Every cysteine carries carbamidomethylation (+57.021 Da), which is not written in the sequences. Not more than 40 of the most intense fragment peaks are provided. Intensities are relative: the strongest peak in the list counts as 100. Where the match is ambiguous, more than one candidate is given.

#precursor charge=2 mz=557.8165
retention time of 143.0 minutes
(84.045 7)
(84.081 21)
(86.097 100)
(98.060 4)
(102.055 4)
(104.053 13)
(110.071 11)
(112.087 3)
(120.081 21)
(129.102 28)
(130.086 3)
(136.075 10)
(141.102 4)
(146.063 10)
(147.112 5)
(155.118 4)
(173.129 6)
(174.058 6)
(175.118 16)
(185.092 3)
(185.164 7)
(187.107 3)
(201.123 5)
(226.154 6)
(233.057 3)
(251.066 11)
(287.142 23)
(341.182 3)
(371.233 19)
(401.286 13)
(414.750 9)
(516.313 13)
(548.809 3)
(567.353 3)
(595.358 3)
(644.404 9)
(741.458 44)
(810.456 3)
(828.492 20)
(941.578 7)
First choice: [Acetyl]-MLSPKDILR (confident)
Mods: acetylation on the N-terminus
Chemical formula: C49H87N13O14S
Error: -2.8 ppm
Explained intensity: 72%
Bond coverage: 7 of 8
From protein: Sulfotransferase 1B1 (SULT1B1, O43704)
Position in protein: 1-9
Residues whose order the peaks leave open: none
Fragment assignments: immonium K-NH3 at 84.081; immonium L/I at 86.097; immonium M at 104.053; immonium R-NH3 at 112.087; a1 at 146.063; internal LS-CO at 173.129; b1 at 174.058; y1 at 175.118; internal SP at 185.092; internal LS at 201.123; internal PK at 226.154; b2 at 287.142; internal PKD at 341.182; y6++ at 371.233; y3 at 401.286; y7++ at 414.750; y4 at 516.313; precursor-H2O++ at 548.809; y5 at 644.404; y6 at 741.458; y7 at 828.492; y8 at 941.578

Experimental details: The sample derives from Homo sapiens. Conditions of this sample: material: colon mucosa biopsy (sigmoid); clinical group: ulcerative colitis (non-inflamed tissue); method: nanoLC C18, Q Exactive Plus, positive DDA, label-free. enzyme=trypsin. Peptides were fragmented with HCD.